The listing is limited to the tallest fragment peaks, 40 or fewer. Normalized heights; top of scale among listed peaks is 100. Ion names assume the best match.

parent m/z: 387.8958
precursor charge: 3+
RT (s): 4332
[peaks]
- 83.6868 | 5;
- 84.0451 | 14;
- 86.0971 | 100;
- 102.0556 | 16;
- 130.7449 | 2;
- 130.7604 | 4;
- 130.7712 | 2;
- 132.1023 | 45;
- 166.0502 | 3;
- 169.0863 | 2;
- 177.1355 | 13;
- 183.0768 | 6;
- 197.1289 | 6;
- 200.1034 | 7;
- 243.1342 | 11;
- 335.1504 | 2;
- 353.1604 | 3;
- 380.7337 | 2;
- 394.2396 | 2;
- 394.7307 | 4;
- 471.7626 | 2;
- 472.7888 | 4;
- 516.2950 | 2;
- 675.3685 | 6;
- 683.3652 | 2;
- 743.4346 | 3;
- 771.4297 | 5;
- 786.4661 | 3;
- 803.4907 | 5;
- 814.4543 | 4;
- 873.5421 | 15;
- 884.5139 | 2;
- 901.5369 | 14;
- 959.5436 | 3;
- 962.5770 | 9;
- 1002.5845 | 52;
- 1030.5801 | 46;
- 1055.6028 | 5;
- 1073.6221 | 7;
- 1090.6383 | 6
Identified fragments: y(1) +L 132.1023, y(7) 962.5770, y(8) +Q 1090.6383, b(2) +AQ 200.1034, b(5) +YRR 675.3685, b(6)++ +L 394.7307, b(7) +L 901.5369, b(8) +E 1030.5801, y(2)-H2O 243.1342, y(7)-H2O++ 472.7888, b(2)-NH3 183.0768, b(6)-NH3 771.4297, b(7)-NH3 884.5139, a(7) 873.5421, a(8) 1002.5845, Imm-E-H2O 84.0451, Imm-L/I 86.0971, Imm-E 102.0556
Candidates, best first:
- AQYRRLLEL | 99%
PTMs: none | Mass error: -0.9 ppm | Matched intensity: 81% | Cleavages seen: 6 of 8 | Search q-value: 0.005 | Protein: Docking protein 3 (DOK3, Q7L591) | Position in protein: 451-459 | Species: Homo sapiens | Precursor neutral mass: 1160.666 Da

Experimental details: Sample species: Homo sapiens. Conditions of this sample: material: leukemic blasts; clinical group: acute myeloid leukemia; extract: MHC class I peptides. Undigested sample; no protease applied. Spectrometer: Q Exactive HF.